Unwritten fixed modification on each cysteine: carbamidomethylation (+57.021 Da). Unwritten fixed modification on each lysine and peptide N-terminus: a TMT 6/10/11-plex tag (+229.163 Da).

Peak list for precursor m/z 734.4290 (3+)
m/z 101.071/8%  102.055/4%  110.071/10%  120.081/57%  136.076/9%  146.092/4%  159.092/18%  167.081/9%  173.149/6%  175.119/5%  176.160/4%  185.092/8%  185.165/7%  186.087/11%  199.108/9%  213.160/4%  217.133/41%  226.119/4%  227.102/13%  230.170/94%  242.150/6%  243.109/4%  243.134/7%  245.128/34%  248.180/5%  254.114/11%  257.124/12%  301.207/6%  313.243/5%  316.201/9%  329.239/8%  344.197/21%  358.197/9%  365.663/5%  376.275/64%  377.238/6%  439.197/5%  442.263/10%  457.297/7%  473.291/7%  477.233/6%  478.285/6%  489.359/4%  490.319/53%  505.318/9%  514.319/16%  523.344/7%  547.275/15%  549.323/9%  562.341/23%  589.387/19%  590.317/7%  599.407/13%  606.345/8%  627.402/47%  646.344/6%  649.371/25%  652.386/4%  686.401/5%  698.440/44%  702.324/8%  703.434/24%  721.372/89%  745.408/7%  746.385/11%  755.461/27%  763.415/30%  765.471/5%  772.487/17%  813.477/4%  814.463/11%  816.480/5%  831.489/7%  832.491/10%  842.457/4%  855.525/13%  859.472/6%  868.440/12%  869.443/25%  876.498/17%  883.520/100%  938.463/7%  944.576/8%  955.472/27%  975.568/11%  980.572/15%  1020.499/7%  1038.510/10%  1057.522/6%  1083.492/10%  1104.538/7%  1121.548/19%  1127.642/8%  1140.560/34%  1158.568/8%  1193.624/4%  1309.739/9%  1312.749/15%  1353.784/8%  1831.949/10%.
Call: VQGIAGQPFVVLNSGEK [confident, 99%]
Elemental formula: C94[13C]8H167N23[15N]2O28
Calculated monoisotopic mass: 2200.2621 Da
Error: +1.4 ppm
Cleavages seen: 16 of 16
Organism: Homo sapiens
Neutral mass: 2200.265 Da
Interpreted peaks: 376.28 is y1, 505.32 is y2, 562.34 is y3, 649.37 is y4, 763.42 is y5, 876.50 is y6, 975.57 is y7, 329.24 is b1, 457.30 is b2, 514.32 is b3, 627.40 is b4, 698.44 is b5, 755.46 is b6, 883.52 is b7, 980.57 is b8, 1127.64 is b9, 745.41 is y5-H2O, 746.39 is y5-NH3, 859.47 is y6-NH3, 599.41 is a4, 855.53 is a7, 242.15 is GIA internal, 257.12 is AGQ internal, 344.20 is PFV internal, 101.07 is immonium Q, 102.06 is immonium E, 120.08 is immonium F, 230.17 is cleaved tag

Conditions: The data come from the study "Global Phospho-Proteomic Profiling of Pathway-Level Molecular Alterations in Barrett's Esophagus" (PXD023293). This one is from Homo sapiens. Conditions of this sample: material: esophageal biopsy; multiplexed: Barrett's esophagus, paired adjacent normal and non-Barrett's control biopsies. The sample was digested using trypsin. Which instrument? Q Exactive HF-X. Fragments with a clear isotope pattern were recalculated as singly charged ions.